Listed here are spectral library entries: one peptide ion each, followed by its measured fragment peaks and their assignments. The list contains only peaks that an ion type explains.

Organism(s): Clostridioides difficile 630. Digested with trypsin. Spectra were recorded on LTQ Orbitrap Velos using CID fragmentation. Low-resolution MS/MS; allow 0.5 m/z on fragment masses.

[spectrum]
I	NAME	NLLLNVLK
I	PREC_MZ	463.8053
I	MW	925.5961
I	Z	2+
m/z,Height [%],Annotation
200.11,21,a2
228.11,21,b2
313.26,2,a3
341.26,22,b3
406.88,2,y7^2+
455.10,17,parent-18^2+
473.37,7,y4
586.48,49,y5
667.53,2,b6
699.56,100,y6
700.60,2,y6 isotope
763.48,3,b7-17
780.59,3,b7
Estimated probability: 99%

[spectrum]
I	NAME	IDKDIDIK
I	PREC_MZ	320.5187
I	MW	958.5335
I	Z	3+
m/z,Height [%],Annotation
129.13,2,y1-18
229.13,3,b2
242.23,2,y2-18
260.24,28,y2
350.84,29,b6^2+
366.37,10,y6^2+
375.24,5,y3
423.88,100,y7^2+
472.25,4,b4
488.34,1,y4
603.38,1,y5
700.37,1,b6
Estimated probability: 99%

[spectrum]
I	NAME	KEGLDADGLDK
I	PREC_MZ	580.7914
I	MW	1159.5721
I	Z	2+
m/z,Height [%],Annotation
240.15,6,b2-18
262.07,5,y2
367.14,6,y7^2+
432.25,39,y4
433.32,7,y4 isotope
543.29,20,b5
547.27,6,y5
572.08,100,parent-18^2+
572.78,22,parent-17^2+
618.31,30,y6
619.34,8,y6 isotope
729.37,33,b7
730.37,9,b7 isotope
733.41,16,y7
899.57,11,b9
903.43,44,y9
904.45,15,y9 isotope
1014.51,28,b10
1015.52,13,b10 isotope
1032.49,61,y10
1033.56,21,y10 isotope
Estimated probability: 99%

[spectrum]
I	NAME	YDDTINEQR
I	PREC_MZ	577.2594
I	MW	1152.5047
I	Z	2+
m/z,Height [%],Annotation
251.18,6,a2
279.08,19,b2
303.19,14,y2
394.19,17,b3
432.31,15,y3
477.23,10,b4-18
495.25,23,b4
496.14,4,b4 isotope
529.36,5,y4-17
546.33,100,y4
547.33,11,y4 isotope
568.16,89,parent-18^2+
590.33,14,b5-18
608.30,24,b5
659.44,40,y5
660.41,11,y5 isotope
722.38,5,b6
760.50,22,y6
761.49,6,y6 isotope
851.43,8,b7
857.54,5,y7-18
875.49,60,y7
876.48,13,y7 isotope
979.49,5,b8
990.52,8,y8
Estimated probability: 99%